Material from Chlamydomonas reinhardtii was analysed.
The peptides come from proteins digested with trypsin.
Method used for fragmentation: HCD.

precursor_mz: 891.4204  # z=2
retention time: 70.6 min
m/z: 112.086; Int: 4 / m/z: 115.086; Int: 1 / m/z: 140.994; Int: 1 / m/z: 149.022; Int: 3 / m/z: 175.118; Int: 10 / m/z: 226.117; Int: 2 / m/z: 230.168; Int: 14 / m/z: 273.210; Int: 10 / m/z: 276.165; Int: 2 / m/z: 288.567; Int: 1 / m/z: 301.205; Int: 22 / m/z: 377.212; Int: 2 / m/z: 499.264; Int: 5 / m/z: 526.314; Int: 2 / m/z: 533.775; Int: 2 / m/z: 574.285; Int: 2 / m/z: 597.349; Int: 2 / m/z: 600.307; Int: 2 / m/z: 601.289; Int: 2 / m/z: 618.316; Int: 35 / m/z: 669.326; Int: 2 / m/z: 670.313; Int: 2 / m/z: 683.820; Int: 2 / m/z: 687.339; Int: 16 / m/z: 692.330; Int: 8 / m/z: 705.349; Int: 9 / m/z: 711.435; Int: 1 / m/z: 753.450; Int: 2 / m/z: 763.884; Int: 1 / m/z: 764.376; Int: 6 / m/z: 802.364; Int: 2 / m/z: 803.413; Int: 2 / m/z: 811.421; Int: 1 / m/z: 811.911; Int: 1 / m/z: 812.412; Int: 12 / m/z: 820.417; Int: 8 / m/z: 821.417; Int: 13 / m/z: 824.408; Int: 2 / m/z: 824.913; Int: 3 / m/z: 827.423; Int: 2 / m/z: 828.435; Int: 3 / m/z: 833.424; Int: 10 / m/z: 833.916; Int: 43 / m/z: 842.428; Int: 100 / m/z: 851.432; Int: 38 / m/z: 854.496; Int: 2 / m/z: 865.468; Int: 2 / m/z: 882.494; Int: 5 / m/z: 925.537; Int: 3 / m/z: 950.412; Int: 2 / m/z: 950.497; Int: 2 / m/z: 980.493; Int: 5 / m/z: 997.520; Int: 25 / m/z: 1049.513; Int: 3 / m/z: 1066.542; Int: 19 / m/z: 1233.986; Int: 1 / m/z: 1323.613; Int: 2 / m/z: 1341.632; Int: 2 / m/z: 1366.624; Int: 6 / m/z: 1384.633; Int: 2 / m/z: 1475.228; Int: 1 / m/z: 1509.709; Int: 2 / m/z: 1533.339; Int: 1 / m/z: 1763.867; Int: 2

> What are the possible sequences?
[TMT6plex]-APQAREDS[Phospho]PGSTTR 0.99

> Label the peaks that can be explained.
175.12 = y1 | 276.17 = y2 | 377.21 = y3 | 618.32 = y6 | 301.21 = b1 | 526.31 = b3 | 597.35 = b4 | 753.45 = b5 | 882.49 = b6 | 997.52 = b7 | 499.26 = b7^2 | 600.31 = y6-H2O | 601.29 = y6-NH3 | 687.34 = y7-H3PO4 | 802.36 = y8-H3PO4 | 692.33 = y13-H3PO4^2 | 865.47 = b6-NH3 | 980.49 = b7-NH3 | 1066.54 = b8-H3PO4 | 533.78 = b8-H3PO4^2 | 273.21 = a1 | 854.50 = a6 | 842.43 = prec-H3PO4^2 | 226.12 = int. PQ | 112.09 = imm. R-NH3 | 230.17 = whole tag

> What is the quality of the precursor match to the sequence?
From the calculated m/z, 891.4227, an error of -2.6 ppm follows.

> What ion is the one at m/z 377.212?
m/z 377.212 is assigned as y3, that is, the last 3 residues (TTR), charge 1+.

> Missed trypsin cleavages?
1 altogether: after R5.

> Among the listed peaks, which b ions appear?
b1, b3, b4, b5, b6 and b7.